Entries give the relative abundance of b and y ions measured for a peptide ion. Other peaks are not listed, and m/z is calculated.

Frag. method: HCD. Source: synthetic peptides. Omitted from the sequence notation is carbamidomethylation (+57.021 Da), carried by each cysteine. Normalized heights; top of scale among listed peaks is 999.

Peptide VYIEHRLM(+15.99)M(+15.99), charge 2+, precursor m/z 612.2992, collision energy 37
166.053 202 y1
263.139 999 b2
313.089 123 y2
360.170 146 y5^2
376.223 67 b3
399.716 45 b6^2
424.691 56 y6^2
481.233 123 y7^2
505.266 22 b4
562.765 79 y8^2
582.274 123 y4
642.325 22 b5
719.333 359 y5
798.426 90 b6
848.375 382 y6
911.510 45 b7
961.459 202 y7

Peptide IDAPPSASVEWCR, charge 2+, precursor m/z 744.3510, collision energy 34
175.119 80 y1
229.118 230 b2
300.155 60 b3
335.150 20 y2
521.229 130 y3
546.251 280 y9^2
594.777 769 y10^2
650.271 110 y4
749.340 80 y5
836.372 210 y6
907.409 190 y7
994.441 340 y8
1091.494 999 y9
1188.547 170 y10
1259.584 50 y11
1374.611 40 y12

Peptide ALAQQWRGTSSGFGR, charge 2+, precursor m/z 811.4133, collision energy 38
175.119 629 y1
185.128 999 b2
232.140 180 y2
256.166 230 b3
384.224 130 b4
436.230 190 y4
512.283 110 b5
523.262 190 y5
555.776 100 y10^2
610.294 280 y6
619.805 90 y11^2
683.834 90 y12^2
711.342 170 y7
719.353 140 y13^2
768.363 919 y8
775.895 80 y14^2
854.463 140 b7
1099.564 70 b10
1186.596 60 b11
1243.618 220 b12
1447.708 70 b14

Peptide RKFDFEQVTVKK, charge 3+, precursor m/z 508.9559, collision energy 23
147.113 606 y1
274.153 214 b4^2
275.208 214 y2
287.700 71 y5^2
347.687 214 b5^2
351.729 321 y6^2
374.276 143 y3
412.208 606 b6^2
416.250 107 y7^2
432.272 36 b3
475.324 999 y4
476.238 678 b7^2
489.785 749 y8^2
525.772 606 b8^2
547.299 642 b4
574.392 820 y5
576.296 357 b9^2
625.830 392 b10^2
689.878 642 b11^2
694.367 143 b5
702.451 785 y6
823.410 357 b6
831.493 178 y7
951.468 178 b7
978.562 71 y8
1050.537 71 b8
1151.584 36 b9
1250.653 143 b10

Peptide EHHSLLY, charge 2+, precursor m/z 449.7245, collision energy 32
182.081 999 y1
246.104 30 b4^2
267.109 180 b2
295.165 180 y2
302.646 100 b5^2
359.188 40 b6^2
404.168 350 b3
491.200 450 b4
604.284 380 b5
717.368 110 b6

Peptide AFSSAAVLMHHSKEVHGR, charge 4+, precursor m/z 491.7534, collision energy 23
219.113 130 b2
306.145 20 b3
475.252 20 y8^2
477.254 10 y12^3
500.933 80 y13^3
524.612 100 y14^3
543.781 30 y9^2
553.623 160 y15^3
582.634 999 y16^3
597.310 10 y5
609.301 50 y10^2
631.656 50 y17^3
665.844 100 y11^2
715.378 70 y12^2
750.896 50 y13^2
786.415 40 y14^2
829.931 10 y15^2

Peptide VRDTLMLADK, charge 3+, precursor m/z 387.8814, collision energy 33
147.113 819 y1
223.634 30 y4^2
236.629 20 b4^2
256.177 70 b2
262.140 829 y2
289.154 30 y5^2
333.177 949 y3
371.204 290 b3
446.261 839 y4
472.251 999 b4
577.301 350 y5
585.336 849 b5
690.385 20 y6
716.376 240 b6

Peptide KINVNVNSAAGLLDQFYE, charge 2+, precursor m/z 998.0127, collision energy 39
148.060 494 y1
311.124 928 y2
455.298 423 b4
534.793 153 b11^2
569.341 212 b5
668.409 411 b6
782.452 341 b7
869.484 235 b8
940.521 259 b9
1011.558 282 b10
1068.580 999 b11
1181.664 353 b12

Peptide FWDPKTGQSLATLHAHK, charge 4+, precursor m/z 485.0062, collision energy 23
147.113 20 y1
334.155 170 b2
353.703 20 y6^2
355.209 20 y3
389.222 30 y7^2
449.182 230 b3
464.597 20 y13^3
489.280 20 y9^2
492.268 30 y4
496.948 999 y14^3
535.290 370 y15^3
581.820 20 y11^2
597.316 170 y16^3
605.352 10 y5
632.344 90 y12^2
696.391 20 y13^2
706.399 30 y6
744.918 40 y14^2
777.437 40 y7